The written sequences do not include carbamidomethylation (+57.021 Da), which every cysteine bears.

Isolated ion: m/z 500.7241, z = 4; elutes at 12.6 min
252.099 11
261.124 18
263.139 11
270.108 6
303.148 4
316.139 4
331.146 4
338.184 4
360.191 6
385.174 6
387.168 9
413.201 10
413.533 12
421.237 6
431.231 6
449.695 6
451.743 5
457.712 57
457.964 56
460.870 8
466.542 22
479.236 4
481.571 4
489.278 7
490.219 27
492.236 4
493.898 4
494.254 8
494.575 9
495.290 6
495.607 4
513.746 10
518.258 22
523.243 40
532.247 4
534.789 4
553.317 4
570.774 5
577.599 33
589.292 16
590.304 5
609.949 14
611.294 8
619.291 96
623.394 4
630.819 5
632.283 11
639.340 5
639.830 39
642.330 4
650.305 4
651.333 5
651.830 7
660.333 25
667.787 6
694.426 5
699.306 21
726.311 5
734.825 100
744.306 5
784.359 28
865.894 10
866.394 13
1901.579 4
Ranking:
1. DGPYVACPNKECDYRR - high, 99%
Monoisotopic mass: 1998.8676 Da | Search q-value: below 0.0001 | Species: Myxococcus xanthus | Neutral mass: 1998.867 Da
Fragment ions: 734.83 (y11++) | 619.29 (y9++) | 457.71 (y14++++) | 457.96 (y14++++ isotope) | 523.24 (y12+++) | 577.60 (y13+++) | 784.36 (y12++) | 490.22 (y11+++) | 466.54 (y10+++) | 699.31 (y10++) | 261.12 (int. PY) | 609.95 (y14+++) | 866.39 (y13++ isotope) | 413.53 (y9+++ isotope) | 263.14 (int. YV) | 252.10 (b3-H2O) | 513.75 (y7++) | 865.89 (y13++) | 413.20 (y9+++) | 270.11 (b3) | 385.17 (y5++) | 449.70 (y6++) | 431.23 (int. PYVA) | 360.19 (int. PYV) | 570.77 (y8++) | 726.31 (y11-NH3++) | 331.15 (int. VAC) | 532.25 (b5)
Likely co-fragmented peptide: AKPAAIAAM(+15.99)AAGEQGK/3 at m/z 500.93, with 518.26 (y5) | 589.29 (y6) | 660.33 (y7) | 694.43 (b8)

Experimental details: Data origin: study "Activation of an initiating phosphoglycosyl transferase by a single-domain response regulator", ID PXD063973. The sample was sourced from Myxococcus xanthus DK 1622. Conditions of this sample: strain: DK1622 background; material: cells. Proteolytic enzyme: trypsin. Instrument: Orbitrap Exploris 480; fragmentation: HCD.